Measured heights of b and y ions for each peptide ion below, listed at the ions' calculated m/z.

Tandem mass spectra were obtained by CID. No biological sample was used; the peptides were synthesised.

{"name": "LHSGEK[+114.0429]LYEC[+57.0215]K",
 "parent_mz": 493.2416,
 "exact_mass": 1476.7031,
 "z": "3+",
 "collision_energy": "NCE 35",
 "mass": [147.113,251.150,300.128,307.143,338.182,356.670,383.696,395.204,436.186,440.238,477.739,521.769,524.246,542.261,570.771,586.291,599.249,614.287,666.306,682.817,712.333,766.384,879.468],
 "relInt": [1,33,3,21,4,16,34,2,22,41,24,22,20,5,6,15,100,40,6,13,37,7,2],
 "ion": ["y1","b2","y4 2+","y2","b3","y5 2+","b6 2+","b4","y3","b7 2+","y6 2+","b8 2+","b5","y7 2+","y8 2+","b9 2+","y4","y9 2+","b10 2+","y10 2+","y5","b6","b7"]}

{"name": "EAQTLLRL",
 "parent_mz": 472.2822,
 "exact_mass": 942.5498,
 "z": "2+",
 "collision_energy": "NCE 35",
 "mass": [201.087,288.203,329.146,372.242,401.287,406.735,407.761,430.193,514.371,543.277,615.419,656.361,743.477,812.462,814.515],
 "relInt": [3,97,6,14,100,57,23,5,28,15,35,7,8,10,2],
 "ion": ["b2","y2","b3","y6 2+","y3","b7 2+","y7 2+","b4","y4","b5","y5","b6","y6","b7","y7"]}

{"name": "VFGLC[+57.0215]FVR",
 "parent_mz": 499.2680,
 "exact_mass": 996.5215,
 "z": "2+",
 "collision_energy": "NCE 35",
 "mass": [175.119,247.144,274.187,304.166,376.200,417.250,421.256,449.734,577.280,581.286,694.370,724.349,751.392,823.417,898.460],
 "relInt": [3,20,2,8,2,7,7,21,3,28,6,2,100,4,5],
 "ion": ["y1","b2","y2","b3","y6 2+","b4","y3","y7 2+","b5","y4","y5","b6","y6","b7","y7"]}

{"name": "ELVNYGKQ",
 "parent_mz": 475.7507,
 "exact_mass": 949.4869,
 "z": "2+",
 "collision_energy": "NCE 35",
 "mass": [147.076,243.134,248.132,275.171,332.193,342.202,354.687,402.716,411.229,456.245,495.256,609.299,619.309,676.330,708.367,804.425],
 "relInt": [20,16,2,14,100,10,31,5,5,12,47,77,6,1,25,17],
 "ion": ["y1","b2","y4 2+","y2","y3","b3","y6 2+","b7 2+","y7 2+","b4","y4","y5","b5","b6","y6","b7"]}

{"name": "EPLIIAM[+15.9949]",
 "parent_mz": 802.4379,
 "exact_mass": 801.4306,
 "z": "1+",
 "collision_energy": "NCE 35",
 "mass": [237.090,340.187,350.174,453.271,463.258,566.355,576.343,637.392,673.395],
 "relInt": [7,11,48,35,33,89,13,100,9],
 "ion": ["y2","b3","y3","b4","y4","b5","y5","b6","y6"]}

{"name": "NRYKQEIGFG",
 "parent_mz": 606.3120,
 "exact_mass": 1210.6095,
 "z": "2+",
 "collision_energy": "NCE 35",
 "mass": [223.108,271.151,280.129,345.688,393.213,410.209,434.215,466.751,495.262,522.256,549.291,562.310,568.796,650.314,690.368,778.409,819.411,932.495,941.473,989.516],
 "relInt": [19,34,9,10,19,19,28,75,35,6,6,65,100,7,39,6,55,46,11,16],
 "ion": ["y2","b2","y3","b5 2+","y4","b6 2+","b3","b7 2+","b8 2+","y5","y9 2+","b4","b9 2+","y6","b5","y7","b6","b7","y8","b8"]}

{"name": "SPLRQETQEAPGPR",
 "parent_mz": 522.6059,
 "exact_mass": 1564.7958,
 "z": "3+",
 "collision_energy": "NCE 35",
 "mass": [185.092,213.627,249.145,272.172,298.176,329.193,356.193,377.696,406.717,426.246,428.220,454.277,470.746,497.283,535.267,556.770,570.786,582.336,619.312,626.326,634.821,691.363,711.378,739.889,754.384,812.426,855.432,940.485,1069.527,1140.564],
 "relInt": [1,11,2,1,1,6,4,3,10,100,5,5,15,23,16,8,58,2,2,30,8,13,7,1,10,6,2,2,1,3],
 "ion": ["b2","y4 2+","y5 2+","y2","b3","y3","b6 2+","y7 2+","b7 2+","y4","y8 2+","b4","b8 2+","y5","b9 2+","y10 2+","b10 2+","b5","b11 2+","y6","y11 2+","y12 2+","b6","y13 2+","y7","b7","y8","b8","b9","b10"]}